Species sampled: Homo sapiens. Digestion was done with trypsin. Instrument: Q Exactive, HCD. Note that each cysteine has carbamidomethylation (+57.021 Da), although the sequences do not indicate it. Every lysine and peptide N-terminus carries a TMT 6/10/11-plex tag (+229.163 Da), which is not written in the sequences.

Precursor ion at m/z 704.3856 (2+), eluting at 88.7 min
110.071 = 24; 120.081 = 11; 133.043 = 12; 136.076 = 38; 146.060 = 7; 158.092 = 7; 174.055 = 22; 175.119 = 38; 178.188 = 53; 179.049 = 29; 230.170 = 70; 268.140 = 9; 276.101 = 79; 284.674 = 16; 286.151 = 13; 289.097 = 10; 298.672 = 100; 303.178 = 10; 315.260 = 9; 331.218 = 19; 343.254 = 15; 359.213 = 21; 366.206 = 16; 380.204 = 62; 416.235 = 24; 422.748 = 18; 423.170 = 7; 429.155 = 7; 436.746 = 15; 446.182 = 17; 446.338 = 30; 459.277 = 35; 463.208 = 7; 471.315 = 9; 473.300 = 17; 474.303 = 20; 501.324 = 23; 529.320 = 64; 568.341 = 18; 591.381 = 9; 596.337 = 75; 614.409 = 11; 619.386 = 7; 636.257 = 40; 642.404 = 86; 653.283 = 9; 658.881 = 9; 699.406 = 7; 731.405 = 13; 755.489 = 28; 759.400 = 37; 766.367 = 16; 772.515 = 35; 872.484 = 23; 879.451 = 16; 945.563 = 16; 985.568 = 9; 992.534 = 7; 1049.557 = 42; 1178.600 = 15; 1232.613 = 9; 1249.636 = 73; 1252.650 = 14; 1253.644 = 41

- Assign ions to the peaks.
  175.119 [y1 +R]; 303.178 [y2 +Q]; 463.208 [y3 +C]; 653.283 [y4 +W[Trp->Kynurenin]]; 766.367 [y5 +L]; 879.451 [y6 +L]; 992.534 [y7 +L]; 1049.557 [y8 +G]; 359.213 [b1 +E]; 416.235 [b2 +G]; 529.320 [b3 +L]; 642.404 [b4 +L]; 755.489 [b5 +L]; 945.563 [b6 +W[Trp->Kynurenin]]; 158.092 [y1-NH3]; 286.151 [y2-NH3]; 446.182 [y3-NH3]; 636.257 [y4-NH3]; 331.218 [a1]; 501.324 [a3]; 614.409 [a4]; 133.043 [imm(C(cam))]; 230.170 [whole tag]

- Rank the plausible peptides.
  EGLLLW[Trp->Kynurenin]CQR
How sure: highly likely

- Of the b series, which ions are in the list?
  b1, b2, b3, b4, b5 and b6.

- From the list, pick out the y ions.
  y1, y2, y3, y4, y5, y6, y7 and y8.